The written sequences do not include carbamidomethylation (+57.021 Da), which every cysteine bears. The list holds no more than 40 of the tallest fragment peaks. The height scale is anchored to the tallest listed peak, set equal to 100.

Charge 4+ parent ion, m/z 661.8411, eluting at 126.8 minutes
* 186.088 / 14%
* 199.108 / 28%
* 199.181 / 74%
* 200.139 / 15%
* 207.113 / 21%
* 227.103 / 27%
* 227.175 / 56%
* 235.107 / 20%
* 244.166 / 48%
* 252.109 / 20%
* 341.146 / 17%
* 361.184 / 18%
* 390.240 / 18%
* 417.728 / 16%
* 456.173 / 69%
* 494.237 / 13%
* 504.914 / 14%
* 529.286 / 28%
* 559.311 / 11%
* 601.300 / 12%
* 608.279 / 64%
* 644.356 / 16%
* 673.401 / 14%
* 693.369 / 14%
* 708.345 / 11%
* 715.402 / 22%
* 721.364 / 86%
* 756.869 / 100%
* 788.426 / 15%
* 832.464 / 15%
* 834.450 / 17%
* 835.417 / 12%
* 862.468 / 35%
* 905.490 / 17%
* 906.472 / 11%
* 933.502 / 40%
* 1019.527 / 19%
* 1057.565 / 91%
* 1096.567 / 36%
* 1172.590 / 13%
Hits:
1. HNLENLLANLPENDPTADELRQK (99%)
Mods: none
Formula: C112H182N34O40
Share of listed intensity explained: 61%
From protein: Nuclear anchorage protein 1 (anc-1, Q9N4M4)
Measured neutral mass: 2643.335 Da
Order not fixed by the main ion series: H1-N2, L3-E4, E12-N13, P15-A17, E19-K23
Identified fragments:
756.869: y13 2+
1057.565: y9
721.364: b6
456.173: internal-PEND
608.279: b5
529.286: y9 2+
199.108: internal-PT
227.103: internal-PE
252.109: b2
1019.527: b9
361.184: b6 2+
834.450: b7
341.146: internal-PEN
905.490: b8
417.728: b7 2+
788.426: y6
186.088: internal-AN
693.369: a6
673.401: y5
504.914: y13 3+
494.237: b4
1172.590: y10
708.345: y12 2+
Likely interfering peptide: LLYAFAEATVPK, 2+, precursor 661.87. Ions: b2 227.175, y2 244.166, b3 390.240, y7 715.402, y8 862.468, y9 933.502, y10 1096.567

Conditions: Species in the dataset: Caenorhabditis elegans and Homo sapiens. The sample was digested using trypsin. Instrument used: Q Exactive HF. Fragmentation used: HCD.